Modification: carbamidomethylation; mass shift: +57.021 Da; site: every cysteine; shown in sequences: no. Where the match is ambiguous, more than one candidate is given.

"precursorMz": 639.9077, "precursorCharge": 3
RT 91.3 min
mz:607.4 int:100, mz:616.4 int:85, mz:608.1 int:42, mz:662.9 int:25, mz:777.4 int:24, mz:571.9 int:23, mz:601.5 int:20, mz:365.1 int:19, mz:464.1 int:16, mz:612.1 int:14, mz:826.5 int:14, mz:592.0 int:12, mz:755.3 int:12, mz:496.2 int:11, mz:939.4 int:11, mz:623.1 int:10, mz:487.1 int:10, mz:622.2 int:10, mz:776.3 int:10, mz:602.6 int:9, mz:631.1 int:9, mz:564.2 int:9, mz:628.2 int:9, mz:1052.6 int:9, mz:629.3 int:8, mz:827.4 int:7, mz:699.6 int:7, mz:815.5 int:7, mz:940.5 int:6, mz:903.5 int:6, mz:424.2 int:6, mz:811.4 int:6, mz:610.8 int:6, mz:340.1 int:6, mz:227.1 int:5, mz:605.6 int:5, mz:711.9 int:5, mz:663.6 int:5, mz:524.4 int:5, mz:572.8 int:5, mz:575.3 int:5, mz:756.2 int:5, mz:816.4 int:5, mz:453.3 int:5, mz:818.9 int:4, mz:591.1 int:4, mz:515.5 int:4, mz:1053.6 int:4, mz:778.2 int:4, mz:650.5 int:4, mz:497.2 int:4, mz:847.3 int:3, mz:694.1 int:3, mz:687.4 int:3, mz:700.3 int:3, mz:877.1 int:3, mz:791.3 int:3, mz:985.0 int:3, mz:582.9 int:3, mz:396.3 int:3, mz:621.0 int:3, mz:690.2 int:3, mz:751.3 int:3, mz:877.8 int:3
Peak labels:
y3	365.1
y4	496.2
y6	776.3
y7	847.3
y9(2+)	564.2
y10(2+)	628.2
y12(2+)	751.3
b7	791.3
b10(2+)	571.9
b12(2+)	711.9
b13(2+)	777.4
b9-H3PO4(2+)	487.1
b12-H3PO4(2+)	662.9
prec-H3PO4(3+)	607.4
y4+i	497.2
Best candidate: ATDEDMQS(ph)LAS(ph)LMSMK
Probability correct: 95%
Modified residues: phosphorylation on S8 and phosphorylation on S11
Molecular formula: C70H122N18O34P2S3
Calculated mass: 1916.7008 Da
Mass error: +0.2 ppm
Intensity explained: 37%
Backbone bonds with an ion: 7 of 15
Species: Mus musculus
Measured neutral mass: 1916.701 Da
Residues the ladder does not order: A1-E4, D5-M6, S8-L9, S11-L12, S14-K16

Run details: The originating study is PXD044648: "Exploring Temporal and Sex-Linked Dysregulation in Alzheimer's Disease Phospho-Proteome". The sample was sourced from Mus musculus. Protease for the digest: trypsin. The measurements used LTQ Orbitrap Elite as the mass spectrometer and CID for fragmentation. Low-resolution MS/MS; allow 0.5 m/z on fragment masses.